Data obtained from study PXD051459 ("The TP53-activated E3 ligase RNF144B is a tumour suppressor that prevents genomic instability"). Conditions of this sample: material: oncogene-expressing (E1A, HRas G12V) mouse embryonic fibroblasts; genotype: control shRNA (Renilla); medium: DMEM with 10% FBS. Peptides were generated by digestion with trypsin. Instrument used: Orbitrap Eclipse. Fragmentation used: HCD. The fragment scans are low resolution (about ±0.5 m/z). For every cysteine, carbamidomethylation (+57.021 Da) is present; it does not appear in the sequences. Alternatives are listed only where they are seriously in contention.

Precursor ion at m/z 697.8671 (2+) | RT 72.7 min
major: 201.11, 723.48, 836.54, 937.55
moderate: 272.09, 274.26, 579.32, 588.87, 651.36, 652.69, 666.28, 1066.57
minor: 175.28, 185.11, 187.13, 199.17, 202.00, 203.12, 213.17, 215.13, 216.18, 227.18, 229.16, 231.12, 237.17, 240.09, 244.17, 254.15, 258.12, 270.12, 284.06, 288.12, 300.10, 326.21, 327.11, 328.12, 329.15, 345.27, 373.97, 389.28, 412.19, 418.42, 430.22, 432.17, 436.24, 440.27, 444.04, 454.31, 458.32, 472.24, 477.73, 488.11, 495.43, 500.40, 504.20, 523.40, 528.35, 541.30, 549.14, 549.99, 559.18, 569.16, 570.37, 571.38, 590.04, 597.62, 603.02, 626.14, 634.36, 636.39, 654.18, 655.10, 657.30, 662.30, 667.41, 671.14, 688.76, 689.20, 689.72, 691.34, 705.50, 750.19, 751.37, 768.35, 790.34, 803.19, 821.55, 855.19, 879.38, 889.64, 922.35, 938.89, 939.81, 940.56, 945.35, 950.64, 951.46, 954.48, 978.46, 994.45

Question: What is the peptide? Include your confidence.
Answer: SLAGETLGSFSGLR
Estimated confidence: 99%
Alternatives: -

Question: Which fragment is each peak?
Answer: b2 (201.11), a3 (244.17), b3-H2O (254.15), b3 (272.09), y2 (288.12), y3 (345.27), a5 (430.22), y4 (432.17), b5-H2O (440.27), b5 (458.32), b6-H2O (541.30), b6 (559.18), y5 (579.32), y12-H2O^2 (588.87), y6 (666.28), y6 iso1 (667.41), y7 (723.48), y8 (836.54), y9 (937.55), y10 (1066.57)

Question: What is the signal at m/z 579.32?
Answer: m/z 579.32 represents y5, namely the last 5 residues (FSGLR), charge 1+.